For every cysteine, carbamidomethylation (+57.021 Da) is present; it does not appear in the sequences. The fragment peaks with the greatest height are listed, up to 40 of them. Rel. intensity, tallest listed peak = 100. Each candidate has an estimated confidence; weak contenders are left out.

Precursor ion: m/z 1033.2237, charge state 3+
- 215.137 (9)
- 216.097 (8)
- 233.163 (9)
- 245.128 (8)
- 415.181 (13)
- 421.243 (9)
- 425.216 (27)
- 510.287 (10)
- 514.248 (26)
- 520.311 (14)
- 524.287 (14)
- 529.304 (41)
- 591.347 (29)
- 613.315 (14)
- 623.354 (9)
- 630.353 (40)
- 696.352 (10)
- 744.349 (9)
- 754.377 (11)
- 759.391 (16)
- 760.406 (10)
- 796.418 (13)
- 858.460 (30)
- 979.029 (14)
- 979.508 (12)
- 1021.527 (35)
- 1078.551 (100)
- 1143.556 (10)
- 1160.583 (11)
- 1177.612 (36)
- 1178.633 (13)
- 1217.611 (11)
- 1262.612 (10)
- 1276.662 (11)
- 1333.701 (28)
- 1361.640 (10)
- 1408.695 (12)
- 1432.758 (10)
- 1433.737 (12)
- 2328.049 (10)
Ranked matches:
1) EVVDAVSIVETPPMVVVGVVGYVETPSGLR | 0.90
PTMs: none | Elemental formula: C139H229N33O44S | Matched intensity: 62% | Backbone bonds with an ion: 11 of 29 | Protein match: 60S ribosomal protein L3 (PHATR_13361, B5Y405) | Species: Phaeodactylum tricornutum | Residues whose order the peaks leave open: E1-A5, S7-V16, G18-V19, P26-R30
Identified fragments: 415.181 (int ETPS), 425.216 (int PPMV), 514.248 (b5), 524.287 (int PPMVV), 529.304 (y5), 613.315 (b6), 623.354 (int PPMVVV), 630.353 (y6), 759.391 (y7), 858.460 (y8), 1021.527 (y9), 1078.551 (y10), 1160.583 (y11-NH3), 1177.612 (y11), 1333.701 (y13), 1432.758 (y14)

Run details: Origin (species): Phaeodactylum tricornutum. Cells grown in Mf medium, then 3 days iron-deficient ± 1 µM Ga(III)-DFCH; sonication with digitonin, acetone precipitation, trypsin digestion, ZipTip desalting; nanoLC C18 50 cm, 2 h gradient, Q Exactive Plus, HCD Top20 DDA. Experimental condition: material: cells. Digested with trypsin. The measurements were made on Q Exactive Plus.